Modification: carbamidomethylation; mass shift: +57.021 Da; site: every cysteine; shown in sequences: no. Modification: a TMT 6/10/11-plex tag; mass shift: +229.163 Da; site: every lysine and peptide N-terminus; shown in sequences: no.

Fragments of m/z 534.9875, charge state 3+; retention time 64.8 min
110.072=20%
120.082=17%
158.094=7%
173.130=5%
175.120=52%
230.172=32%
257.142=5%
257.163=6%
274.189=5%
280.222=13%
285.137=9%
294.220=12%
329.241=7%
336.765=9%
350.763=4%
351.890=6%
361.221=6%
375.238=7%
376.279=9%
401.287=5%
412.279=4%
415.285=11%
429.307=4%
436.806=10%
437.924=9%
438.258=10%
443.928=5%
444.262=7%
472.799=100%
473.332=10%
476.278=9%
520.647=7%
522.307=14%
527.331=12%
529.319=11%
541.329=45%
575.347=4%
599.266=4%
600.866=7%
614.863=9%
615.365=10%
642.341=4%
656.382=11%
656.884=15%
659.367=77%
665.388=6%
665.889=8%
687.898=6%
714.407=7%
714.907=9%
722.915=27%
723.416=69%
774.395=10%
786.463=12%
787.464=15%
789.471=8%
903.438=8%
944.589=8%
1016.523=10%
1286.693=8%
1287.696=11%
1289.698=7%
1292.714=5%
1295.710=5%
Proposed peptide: KIEDHFTVR
Estimated probability: 99%
Formula: C67[13C]8H121N17[15N]2O19
Calculated monoisotopic mass: 1601.9295 Da
Precursor mass error: +6.9 ppm
Backbone bonds with an ion: 8 of 8
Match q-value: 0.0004
Protein match: Trk system potassium uptake protein TrkA (Dhaf_2907, B8FYK7)
Position in protein: 215-223
Observed mass: 1601.941 Da
Stretches of unproven order: none
Ions assigned:
110.072=20% = Imm-H
120.082=17% = Imm-F
158.094=7% = y1-NH3
173.130=5% = ?
175.120=52% = y1
230.172=32% = intact tag
257.142=5% = internal-HF-CO
257.163=6% = y2-NH3
274.189=5% = y2
280.222=13% = ?
285.137=9% = internal-HF
294.220=12% = b1++
329.241=7% = ?
336.765=9% = ?
350.763=4% = b2++
351.890=6% = ?
361.221=6% = ?
375.238=7% = y3
376.279=9% = ?
401.287=5% = ?
412.279=4% = ?
415.285=11% = b3++
429.307=4% = ?
436.806=10% = ?
437.924=9% = ?
438.258=10% = ?
443.928=5% = ?
444.262=7% = ?
472.799=100% = b4++
473.332=10% = ?
476.278=9% = ?
520.647=7% = ?
522.307=14% = y4
527.331=12% = ?
529.319=11% = ?
541.329=45% = b5++
575.347=4% = ?
599.266=4% = ?
600.866=7% = ?
614.863=9% = b6++
615.365=10% = b6++ isotope
642.341=4% = y5-NH3
656.382=11% = b7-H2O++
656.884=15% = b7-H2O++ isotope
659.367=77% = y5
665.388=6% = b7++
665.889=8% = b7++ isotope
687.898=6% = ?
714.407=7% = ?
714.907=9% = ?
722.915=27% = ?
723.416=69% = ?
774.395=10% = y6
786.463=12% = ?
787.464=15% = ?
789.471=8% = ?
903.438=8% = y7
944.589=8% = b4
1016.523=10% = y8
1286.693=8% = ?
1287.696=11% = ?
1289.698=7% = ?
1292.714=5% = ?
1295.710=5% = ?

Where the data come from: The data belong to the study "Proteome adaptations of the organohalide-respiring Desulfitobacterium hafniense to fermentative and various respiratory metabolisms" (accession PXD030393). The sample was prepared from Desulfitobacterium hafniense DCB-2. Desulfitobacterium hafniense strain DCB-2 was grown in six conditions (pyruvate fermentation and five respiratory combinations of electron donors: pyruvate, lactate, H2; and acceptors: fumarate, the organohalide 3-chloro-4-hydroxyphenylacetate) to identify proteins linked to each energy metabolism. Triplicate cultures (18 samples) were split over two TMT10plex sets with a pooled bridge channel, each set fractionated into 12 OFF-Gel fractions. Conditions of this sample: strain: DCB-2; material: cells; extract: OFF-Gel peptide fraction; fraction: 09. Digest: trypsin. Setup: Orbitrap Fusion Lumos, HCD.